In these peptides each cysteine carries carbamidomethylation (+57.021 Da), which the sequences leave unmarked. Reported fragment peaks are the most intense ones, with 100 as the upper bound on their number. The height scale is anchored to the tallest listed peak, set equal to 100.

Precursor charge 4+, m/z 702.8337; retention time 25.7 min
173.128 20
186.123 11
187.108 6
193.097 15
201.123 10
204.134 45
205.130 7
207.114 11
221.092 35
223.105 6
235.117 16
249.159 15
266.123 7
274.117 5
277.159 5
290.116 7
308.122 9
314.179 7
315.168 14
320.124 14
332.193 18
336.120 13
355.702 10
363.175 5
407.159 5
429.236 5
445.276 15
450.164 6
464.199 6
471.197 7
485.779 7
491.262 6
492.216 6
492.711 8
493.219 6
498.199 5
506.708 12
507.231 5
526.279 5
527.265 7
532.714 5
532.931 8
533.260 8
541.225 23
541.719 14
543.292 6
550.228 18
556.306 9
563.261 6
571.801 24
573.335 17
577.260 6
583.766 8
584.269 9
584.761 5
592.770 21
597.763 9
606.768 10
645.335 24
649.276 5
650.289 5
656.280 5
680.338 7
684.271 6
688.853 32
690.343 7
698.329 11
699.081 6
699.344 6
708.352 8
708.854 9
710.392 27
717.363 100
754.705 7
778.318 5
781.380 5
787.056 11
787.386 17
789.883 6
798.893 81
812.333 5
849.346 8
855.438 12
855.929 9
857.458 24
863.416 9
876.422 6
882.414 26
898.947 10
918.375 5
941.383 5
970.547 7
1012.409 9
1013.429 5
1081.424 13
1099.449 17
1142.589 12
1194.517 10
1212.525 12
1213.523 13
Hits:
1) YGDNPHQEASLYGSFGDIFHQLQGK - 0.99
PTMs: none; Formula: C126H178N34O40; Calculated monoisotopic mass: 2807.2940 Da; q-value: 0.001; Source protein: Bifunctional purine biosynthesis protein PurH (purH, B2URE6); Residues: 216-240; Stretches of unproven order: G24-K25
Fragment assignments: 717.363 y13++, 798.893 y14++, 204.134 y2+, 221.092 b2+, 688.853 y12++, 710.392 y6+, 882.414 y24+++, 645.335 y11++, 571.801 y10++, 857.458 y7+, 541.225 b10-H2O++, 173.128 internal-SL-CO, 550.228 b10++, 332.193 y3+, 787.386 y21+++ 13C, 1099.449 b10+, 573.335 y5+, 235.117 internal-PH, 193.097 a2+, 445.276 y4+, 315.168 y3-NH3+, 541.719 b10-NH3++, 320.124 internal-FGD, 1213.523 b11+ 13C, 336.120 b3+, 1081.424 b10-H2O+, 506.708 b9++, 1142.589 y10+, 855.438 y15++, 1212.525 b11+, 186.123 y2-H2O+, 787.056 y21+++, 698.329 precursor-H2O++++, 355.702 y6++, 898.947 y16++, 201.123 internal-SL, 1194.517 b11-H2O+, 606.768 b11++, 708.854 y13-NH3++, 863.416 y23+++, 1012.409 b9+, 597.763 b11-H2O++, 308.122 a3+, 556.306 y5-NH3+, 708.352 y13-H2O++, 532.931 y14+++, 970.547 y8+, 680.338 y12-NH3++, 471.197 b8++, 266.123 internal-HQ, 754.705 y20+++, 485.779 y8++, 543.292 y9++, 789.883 y14-H2O++, 450.164 b4+, 563.261 internal-PHQEA, 684.271 b6+, 187.108 y2-NH3+, 407.159 internal-SFGD, 363.175 internal-PHQ, 498.199 b9-NH3++, 656.280 a6+, 812.333 b7+, 941.383 b8+, 650.289 internal-PHQEAS, 526.279 internal-IFHQ, 429.236 y7++

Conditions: In terms of species, the sample is from Akkermansia muciniphila ATCC BAA-835. Whole-cell proteins separated by SDS-PAGE, in-gel reduced, alkylated and trypsin digested; nano-LC-MS/MS on nanoACQUITY UPLC with LTQ Orbitrap XL or Eksigent nanoLC-2D with LTQ XL. Recorded for this sample: strain: ATCC BAA-835; material: whole cells. Proteolysis was carried out with trypsin.